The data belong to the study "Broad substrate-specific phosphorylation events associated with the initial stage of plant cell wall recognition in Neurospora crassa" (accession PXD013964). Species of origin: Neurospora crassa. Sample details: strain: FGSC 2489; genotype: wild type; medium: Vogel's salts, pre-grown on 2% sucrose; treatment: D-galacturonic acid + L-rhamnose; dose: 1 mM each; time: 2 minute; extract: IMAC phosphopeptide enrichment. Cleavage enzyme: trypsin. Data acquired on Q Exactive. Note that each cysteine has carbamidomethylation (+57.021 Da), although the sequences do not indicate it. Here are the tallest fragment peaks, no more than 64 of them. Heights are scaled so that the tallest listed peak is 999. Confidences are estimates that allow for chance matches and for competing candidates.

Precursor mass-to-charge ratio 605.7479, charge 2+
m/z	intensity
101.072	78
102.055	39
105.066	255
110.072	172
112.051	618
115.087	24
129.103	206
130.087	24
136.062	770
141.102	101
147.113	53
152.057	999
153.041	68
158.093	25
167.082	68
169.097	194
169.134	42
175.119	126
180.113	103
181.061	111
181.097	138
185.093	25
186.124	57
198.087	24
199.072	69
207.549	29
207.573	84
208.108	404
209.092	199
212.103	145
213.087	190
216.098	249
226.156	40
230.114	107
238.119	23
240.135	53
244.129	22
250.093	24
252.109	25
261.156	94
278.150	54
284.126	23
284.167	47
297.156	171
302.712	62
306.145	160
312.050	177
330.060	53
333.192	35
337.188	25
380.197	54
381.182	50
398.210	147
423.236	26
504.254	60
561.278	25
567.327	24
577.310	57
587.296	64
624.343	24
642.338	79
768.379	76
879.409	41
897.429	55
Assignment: SQEGS(+79.97)PFHNK (fairly high, 90%)
Monoisotopic mass: 1209.4816 Da
Explained intensity: 16%
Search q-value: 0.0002
Protein match: non-specific serine/threonine protein kinase (NCU09202, V5IR68)
Organism: Neurospora crassa
Measured neutral mass: 1209.481 Da
Peak assignments:
mz,ion
101.07,imm(Q)
102.06,imm(E)
110.07,imm(H)
129.10,y1-H2O
130.09,y1-NH3
147.11,y1
198.09,b2-H2O
199.07,b2-NH3
216.10,b2
244.13,y2-NH3
261.16,y2
642.34,y5
768.38,y7-H3PO4
897.43,y8-H3PO4